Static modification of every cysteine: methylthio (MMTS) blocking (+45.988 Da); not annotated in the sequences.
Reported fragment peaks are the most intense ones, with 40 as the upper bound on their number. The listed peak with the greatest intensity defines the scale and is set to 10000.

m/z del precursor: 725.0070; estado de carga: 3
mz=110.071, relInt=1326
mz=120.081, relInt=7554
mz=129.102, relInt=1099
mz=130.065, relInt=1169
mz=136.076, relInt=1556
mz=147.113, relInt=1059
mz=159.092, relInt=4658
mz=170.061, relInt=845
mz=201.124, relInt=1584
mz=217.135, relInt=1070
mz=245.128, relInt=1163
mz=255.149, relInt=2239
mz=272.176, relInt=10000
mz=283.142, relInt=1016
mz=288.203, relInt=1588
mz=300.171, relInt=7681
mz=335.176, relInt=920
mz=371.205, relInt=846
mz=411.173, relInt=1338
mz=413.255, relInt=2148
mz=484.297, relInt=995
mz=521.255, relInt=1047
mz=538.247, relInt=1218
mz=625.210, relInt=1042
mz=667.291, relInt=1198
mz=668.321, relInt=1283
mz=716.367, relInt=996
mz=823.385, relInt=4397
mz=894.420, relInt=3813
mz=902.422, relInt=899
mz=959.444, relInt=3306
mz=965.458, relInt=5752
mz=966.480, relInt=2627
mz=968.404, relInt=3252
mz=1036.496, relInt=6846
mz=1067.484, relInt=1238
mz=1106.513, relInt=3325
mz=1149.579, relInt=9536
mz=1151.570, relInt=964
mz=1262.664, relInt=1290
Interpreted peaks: 147.113 -> y1, 335.176 -> y3, 521.255 -> y4, 668.321 -> y5, 902.422 -> y7, 959.444 -> y8, 1106.513 -> y9, 411.173 -> b8++, 968.404 -> b9, 1067.484 -> b10, 129.102 -> y1-H2O, 110.071 -> Imm-H, 120.081 -> Imm-F, 159.092 -> Imm-W
Sequence: ADHGDEVPFVFGSFFWGMK
Assignment confidence: fairly confident
PTMs: none
Molecular formula: C104H137N23O27S
Monoisotopic mass: 2171.9775 Da
Error: +10.0 ppm
Intensity explained: 31%
Bonds covered: 9 of 18
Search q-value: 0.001
Protein's organism: Rattus norvegicus
Probably co-isolated: WLLAAAGVEFDEK, 2+, precursor 724.88. Ions: 300.171 -> b2, 413.255 -> b3, 538.247 -> y4, 667.291 -> y5, 823.385 -> y7, 894.420 -> y8, 965.458 -> y9, 1036.496 -> y10, 1149.579 -> y11, 1262.664 -> y12

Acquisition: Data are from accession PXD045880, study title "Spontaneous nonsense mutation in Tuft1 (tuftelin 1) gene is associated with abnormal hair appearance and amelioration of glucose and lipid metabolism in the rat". Organism: Rattus norvegicus. Conditions of this sample: strain: BXH6 recombinant inbred; material: liver; genotype: Tuft1 nonsense mutant. Protease used: trypsin. Instrument: Orbitrap Exploris 480 (fragmentation by HCD).